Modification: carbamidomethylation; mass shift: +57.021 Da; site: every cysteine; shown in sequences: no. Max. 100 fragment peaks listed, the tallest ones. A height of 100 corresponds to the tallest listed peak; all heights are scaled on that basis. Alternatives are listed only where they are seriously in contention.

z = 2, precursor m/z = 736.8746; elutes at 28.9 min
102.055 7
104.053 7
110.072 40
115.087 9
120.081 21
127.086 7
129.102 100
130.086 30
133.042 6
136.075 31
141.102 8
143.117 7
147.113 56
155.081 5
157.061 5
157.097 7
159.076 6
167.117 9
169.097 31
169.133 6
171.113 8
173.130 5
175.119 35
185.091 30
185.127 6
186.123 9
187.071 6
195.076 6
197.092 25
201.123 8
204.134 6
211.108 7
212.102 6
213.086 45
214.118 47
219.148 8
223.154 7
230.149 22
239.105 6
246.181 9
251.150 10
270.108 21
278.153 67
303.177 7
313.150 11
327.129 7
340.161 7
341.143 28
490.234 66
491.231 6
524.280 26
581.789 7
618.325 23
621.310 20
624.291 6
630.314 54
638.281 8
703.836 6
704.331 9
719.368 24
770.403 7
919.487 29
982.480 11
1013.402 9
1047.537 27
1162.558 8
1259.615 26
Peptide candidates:
1. VNPDGASLTKPDMK (confidence 99%)
PTMs: none; Calculated monoisotopic mass: 1471.7341 Da; Bonds covered: 9 of 13; Protein match: Uncharacterized protein (PANT1444_LOCUS7932, A0A7S0HI29); Location: 153-166; Species: Phaeocystis antarctica; Observed mass: 1471.735 Da; Order not shown by the fragments: V1-N2, G5-A6, S7-L8, P11-D12
Interpreted peaks:
y1 +K 147.113
y2 +M 278.153
y4 +PD 490.234
y5 +K 618.325
y6 +T 719.368
y8 +SL 919.487
y10 +GA 1047.537
y10 2+ 524.280
y11 +D 1162.558
y11 2+ 581.789
y12 +P 1259.615
y12 2+ 630.314
b2 +VN 214.118
y1-H2O 129.102
y1-NH3 130.086
y12-H2O 2+ 621.310
b2-NH3 197.092
a2 186.123
internal AS 159.076
internal SL-CO 173.130
internal PD-CO 185.091
internal SL 201.123
internal NP 212.102
internal PD 213.086
internal TK 230.149
internal PDG 270.108
internal NPD 327.129
internal PDGA 341.143
imm M 104.053

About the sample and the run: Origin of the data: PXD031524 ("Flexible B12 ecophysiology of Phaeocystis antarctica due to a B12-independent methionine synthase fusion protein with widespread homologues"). The sample originates from Phaeocystis antarctica. Protease for the digest: trypsin. Acquisition was done on Q Exactive.